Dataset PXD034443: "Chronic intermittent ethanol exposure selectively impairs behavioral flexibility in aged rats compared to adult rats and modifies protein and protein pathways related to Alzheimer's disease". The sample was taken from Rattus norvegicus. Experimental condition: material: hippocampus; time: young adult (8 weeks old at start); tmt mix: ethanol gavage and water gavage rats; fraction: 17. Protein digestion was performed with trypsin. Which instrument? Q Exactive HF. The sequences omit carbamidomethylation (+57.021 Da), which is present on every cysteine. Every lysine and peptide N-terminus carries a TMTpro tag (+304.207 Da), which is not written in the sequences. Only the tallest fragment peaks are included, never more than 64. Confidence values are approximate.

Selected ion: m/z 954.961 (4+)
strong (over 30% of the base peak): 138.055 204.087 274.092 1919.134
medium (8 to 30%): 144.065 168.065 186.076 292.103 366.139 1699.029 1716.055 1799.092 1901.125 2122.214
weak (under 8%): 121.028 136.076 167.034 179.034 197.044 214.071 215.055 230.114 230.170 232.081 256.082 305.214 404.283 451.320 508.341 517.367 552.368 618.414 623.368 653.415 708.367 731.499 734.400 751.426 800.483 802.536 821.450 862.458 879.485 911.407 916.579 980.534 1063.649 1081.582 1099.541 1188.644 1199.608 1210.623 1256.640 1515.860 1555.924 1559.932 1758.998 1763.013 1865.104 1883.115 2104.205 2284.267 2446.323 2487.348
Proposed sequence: VLTLAN(HexNAc5Hex4Fuc1NeuAc1)FTTK
Conf.: 0.90
Monoisotopic mass: 3815.8093 Da | Intensity explained: 76% | Backbone bonds with an ion: 9 of 9 | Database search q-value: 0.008 | Protein match: Thy-1 membrane glycoprotein (Thy1, P01830) | Species: Rattus norvegicus
Explained peaks: 138.06 [HexNAc fragment oxonium] | 144.07 [HexNAc fragment oxonium] | 168.07 [HexNAc-2H2O oxonium] | 186.08 [HexNAc-H2O oxonium] | 204.09 [HexNAc oxonium] | 274.09 [NeuAc-H2O oxonium] | 292.10 [NeuAc oxonium] | 305.21 [intact tag] | 366.14 [HexHexNAc oxonium] | 404.28 [b1] | 451.32 [y1] | 517.37 [b2] | 552.37 [y2] | 618.41 [b3] | 653.42 [y3] | 731.50 [b4] | 800.48 [y4] | 802.54 [b5] | 916.58 [b6] | 1063.65 [b7] | 1716.06 [Y0] | 1919.13 [Y1] | 2122.21 [Y2] | 2284.27 [Y3] | 2446.32 [Y4]